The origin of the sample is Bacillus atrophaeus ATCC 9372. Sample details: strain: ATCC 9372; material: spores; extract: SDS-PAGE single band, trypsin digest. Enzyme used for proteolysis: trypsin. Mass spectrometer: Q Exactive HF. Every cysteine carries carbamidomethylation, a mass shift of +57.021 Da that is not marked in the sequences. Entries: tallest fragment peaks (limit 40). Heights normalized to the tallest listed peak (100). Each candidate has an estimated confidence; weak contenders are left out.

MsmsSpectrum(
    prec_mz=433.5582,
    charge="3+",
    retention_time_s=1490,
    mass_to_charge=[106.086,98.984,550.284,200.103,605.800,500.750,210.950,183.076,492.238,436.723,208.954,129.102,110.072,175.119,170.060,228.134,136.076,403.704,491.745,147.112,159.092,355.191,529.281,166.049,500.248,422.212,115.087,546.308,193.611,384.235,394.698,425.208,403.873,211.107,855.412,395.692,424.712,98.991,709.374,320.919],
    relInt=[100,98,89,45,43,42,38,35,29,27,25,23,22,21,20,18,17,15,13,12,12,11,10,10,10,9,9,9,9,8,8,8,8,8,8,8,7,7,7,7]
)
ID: AQVQYYGTGRR
How sure: 99%
Modified residues: none | Formula: C56H87N19O17 | From protein: Small ribosomal subunit protein uS9 (rpsI, A0ABM5M3Q0) | Protein's organism: Bacillus atrophaeus | Precursor neutral mass: 1297.653 Da | Residues whose order the peaks leave open: A1-Q2, G7-R10
Peak annotations:
175.12	y_1 +R
546.31	y_5
709.37	y_6 +Y
355.19	y_6++
436.72	y_7++ +Y
500.75	y_8++ +Q
550.28	y_9++ +V
200.10	b_2 +AQ
529.28	y_5-NH3
855.41	y_7-NH3
491.75	y_8-H2O++
492.24	y_8-NH3++
605.80	y_10-NH3++
183.08	b_2-NH3
228.13	internal QV
136.08	imm Y